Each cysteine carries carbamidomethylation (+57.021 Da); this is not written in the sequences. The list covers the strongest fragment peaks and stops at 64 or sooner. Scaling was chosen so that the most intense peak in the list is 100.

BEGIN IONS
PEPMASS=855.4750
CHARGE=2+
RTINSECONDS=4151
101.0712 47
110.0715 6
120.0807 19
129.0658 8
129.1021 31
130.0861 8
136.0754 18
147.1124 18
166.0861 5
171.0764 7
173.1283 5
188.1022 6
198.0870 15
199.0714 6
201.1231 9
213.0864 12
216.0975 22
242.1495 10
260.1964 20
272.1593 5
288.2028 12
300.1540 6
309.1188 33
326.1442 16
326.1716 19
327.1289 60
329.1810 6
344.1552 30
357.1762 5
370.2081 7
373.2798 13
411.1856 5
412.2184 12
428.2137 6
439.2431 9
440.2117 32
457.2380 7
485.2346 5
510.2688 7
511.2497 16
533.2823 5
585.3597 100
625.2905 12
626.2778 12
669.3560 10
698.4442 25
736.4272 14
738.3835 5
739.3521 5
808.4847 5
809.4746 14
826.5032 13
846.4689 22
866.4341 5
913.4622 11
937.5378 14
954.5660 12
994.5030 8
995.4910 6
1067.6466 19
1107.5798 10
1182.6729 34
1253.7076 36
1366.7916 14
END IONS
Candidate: QSQLADLQQLPDILK, probability 99%
Modifications: none
Monoisotopic mass: 1708.9359 Da
Matched intensity: 79%
Bond coverage: 12 of 14
Protein: Outer dense fiber protein 2 (ODF2, Q5BJF6)
Organism: Homo sapiens
Measured neutral mass: 1708.935 Da
Annotated peaks: {"a1": 101.0712, "y1-H2O": 129.1021, "y1-NH3": 130.0861, "y1": 147.1124, "a2": 188.1022, "b2-H2O": 198.0870, "b2-NH3": 199.0714, "int(PD)": 213.0864, "b2": 216.0975, "int(QL)": 242.1495, "y2": 260.1964, "int(LAD)": 300.1540, "b3-H2O": 326.1442, "int(LPD)": 326.1716, "b3-NH3": 327.1289, "int(SQL)": 329.1810, "b3": 344.1552, "int(DLQ)": 357.1762, "int(LQQ)": 370.2081, "y3": 373.2798, "int(QLAD)": 428.2137, "b4-NH3": 440.2117, "b4": 457.2380, "int(DLQQ)": 485.2346, "b5-H2O": 510.2688, "b5-NH3": 511.2497, "y5": 585.3597, "b6-H2O": 625.2905, "b6-NH3": 626.2778, "y6": 698.4442, "b7-H2O": 738.3835, "y7-H2O": 808.4847, "y7-NH3": 809.4746, "y7": 826.5032, "precursor-H2O^2+": 846.4689, "b8-H2O": 866.4341, "y8-NH3": 937.5378, "y8": 954.5660, "y9": 1067.6466, "b10-H2O": 1107.5798, "y10": 1182.6729, "y11": 1253.7076, "y12": 1366.7916}

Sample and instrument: organism=Homo sapiens. Sample details: material: ejaculated spermatozoa. Frag. method: HCD.